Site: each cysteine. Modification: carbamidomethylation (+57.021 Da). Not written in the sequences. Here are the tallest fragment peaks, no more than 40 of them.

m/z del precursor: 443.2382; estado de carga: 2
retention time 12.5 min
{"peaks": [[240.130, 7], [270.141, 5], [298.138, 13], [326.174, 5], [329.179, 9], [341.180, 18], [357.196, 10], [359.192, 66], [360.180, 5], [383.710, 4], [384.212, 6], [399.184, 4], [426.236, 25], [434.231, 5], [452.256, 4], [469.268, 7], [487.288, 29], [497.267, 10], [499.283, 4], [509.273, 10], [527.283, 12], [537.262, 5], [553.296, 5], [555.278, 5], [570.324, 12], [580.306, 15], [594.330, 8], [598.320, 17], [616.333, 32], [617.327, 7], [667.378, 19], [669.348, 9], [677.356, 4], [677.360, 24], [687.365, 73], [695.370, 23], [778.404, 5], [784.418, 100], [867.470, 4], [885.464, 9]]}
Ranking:
#1 TPAEKPATA, probability 0.99
Modified residues: none
Chemical formula: C38H64N10O14
Calculated monoisotopic mass: 884.4603 Da
Precursor error: +1.7 ppm
Share of listed intensity explained: 83%
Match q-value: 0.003
Protein's organism: Caulobacter vibrioides
Neutral mass: 884.462 Da
Explained peaks: 784.418: y8 | 687.365: y7 | 359.192: y4 | 616.333: y6 | 487.288: y5 | 426.236: internal PAEK | 677.360: b7-H2O | 695.370: b7 | 667.378: a7 | 341.180: y4-H2O | 598.320: y6-H2O | 298.138: internal PAE | 527.283: b5 | 509.273: b5-H2O | 669.348: y7-H2O | 885.464: p | 329.179: internal AEK | 469.268: y5-H2O | 434.231: p-H2O++ | 270.141: b3 | 778.404: b8-H2O | 499.283: a5 | 383.710: y8-H2O++ | 399.184: b4

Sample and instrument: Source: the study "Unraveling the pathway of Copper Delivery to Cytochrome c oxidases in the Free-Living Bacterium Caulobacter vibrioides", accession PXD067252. Sample origin: Caulobacter vibrioides NA1000. Protease for the digest: trypsin. These spectra were measured on timsTOF Pro.